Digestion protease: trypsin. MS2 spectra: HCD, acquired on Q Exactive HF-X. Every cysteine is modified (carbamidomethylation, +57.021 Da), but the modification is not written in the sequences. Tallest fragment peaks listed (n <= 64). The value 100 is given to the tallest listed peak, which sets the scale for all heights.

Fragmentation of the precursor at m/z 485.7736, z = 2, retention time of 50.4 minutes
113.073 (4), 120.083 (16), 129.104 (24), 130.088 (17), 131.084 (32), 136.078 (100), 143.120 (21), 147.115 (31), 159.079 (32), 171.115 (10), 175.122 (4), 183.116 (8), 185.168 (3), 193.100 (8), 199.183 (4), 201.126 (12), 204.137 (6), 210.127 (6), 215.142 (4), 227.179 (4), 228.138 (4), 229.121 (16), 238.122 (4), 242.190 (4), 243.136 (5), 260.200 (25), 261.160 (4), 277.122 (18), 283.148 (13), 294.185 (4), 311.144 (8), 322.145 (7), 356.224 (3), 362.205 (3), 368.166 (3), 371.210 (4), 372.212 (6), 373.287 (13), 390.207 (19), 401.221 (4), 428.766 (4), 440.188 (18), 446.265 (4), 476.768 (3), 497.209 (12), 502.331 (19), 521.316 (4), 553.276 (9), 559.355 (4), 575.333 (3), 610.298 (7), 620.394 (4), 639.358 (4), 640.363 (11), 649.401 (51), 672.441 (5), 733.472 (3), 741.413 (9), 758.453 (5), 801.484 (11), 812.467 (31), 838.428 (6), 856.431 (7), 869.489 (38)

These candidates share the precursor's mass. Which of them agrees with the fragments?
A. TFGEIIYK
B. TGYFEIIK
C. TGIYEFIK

Answer: B

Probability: 99%
Fragment assignments: 147.115 is y1; 260.200 is y2; 373.287 is y3; 502.331 is y4; 649.401 is y5; 812.467 is y6; 869.489 is y7; 159.079 is b2; 322.145 is b3; 129.104 is y1-H2O; 130.088 is y1-NH3; 242.190 is y2-H2O; 131.084 is a2; 476.768 is prec-H2O++; 199.183 is int(II-CO); 215.142 is int(EI-CO); 227.179 is int(II); 243.136 is int(EI); 277.122 is int(FE); 283.148 is int(YF-CO); 311.144 is int(YF); 356.224 is int(EII); 368.166 is int(GYF); 390.207 is int(FEI); 440.188 is int(YFE); 497.209 is int(GYFE); 553.276 is int(YFEI); 120.083 is Imm-F; 136.078 is Imm-Y